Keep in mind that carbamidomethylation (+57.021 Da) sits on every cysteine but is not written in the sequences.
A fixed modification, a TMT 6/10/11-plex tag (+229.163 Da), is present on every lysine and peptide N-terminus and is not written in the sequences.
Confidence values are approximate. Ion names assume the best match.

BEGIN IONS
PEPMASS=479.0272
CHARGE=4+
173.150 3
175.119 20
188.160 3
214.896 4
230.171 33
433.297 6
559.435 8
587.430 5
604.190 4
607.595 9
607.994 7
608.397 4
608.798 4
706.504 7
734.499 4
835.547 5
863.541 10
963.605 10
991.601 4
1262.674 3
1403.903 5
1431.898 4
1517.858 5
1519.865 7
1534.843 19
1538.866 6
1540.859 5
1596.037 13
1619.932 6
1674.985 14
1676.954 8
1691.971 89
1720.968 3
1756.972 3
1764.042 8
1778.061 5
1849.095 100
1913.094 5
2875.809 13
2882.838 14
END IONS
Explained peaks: {"175.119": "y1+", "230.171": "intact tag", "559.435": "a1+", "587.430": "b1+", "706.504": "a2+", "734.499": "b2+", "835.547": "a3+", "863.541": "b3+", "963.605": "a4+", "991.601": "b4+", "1262.674": "y8-CH4SO+", "1431.898": "b6-CH4SO+", "1674.985": "b8-CH4SO+", "1720.968": "b8-H2O+", "1913.094": "prec+"}
Best match: KFEQM(ox)KQDR [fairly high, 90%]
Formula: C75[13C]12H144N19[15N]3O23S | Error: -0.6 ppm | Intensity explained: 28% | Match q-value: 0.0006 | From protein: Polyadenylate-binding protein 1 (PABPC1, P11940) | Protein positions: 279-287 | Taxon: Homo sapiens

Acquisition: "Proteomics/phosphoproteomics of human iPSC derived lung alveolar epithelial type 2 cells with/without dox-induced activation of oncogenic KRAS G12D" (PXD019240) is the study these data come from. This one is from Homo sapiens. Digestion enzyme: trypsin. Measurements were performed with Q Exactive HF-X as the instrument. Processing: isotope clusters collapsed and converted to charge 1; other peaks left as measured.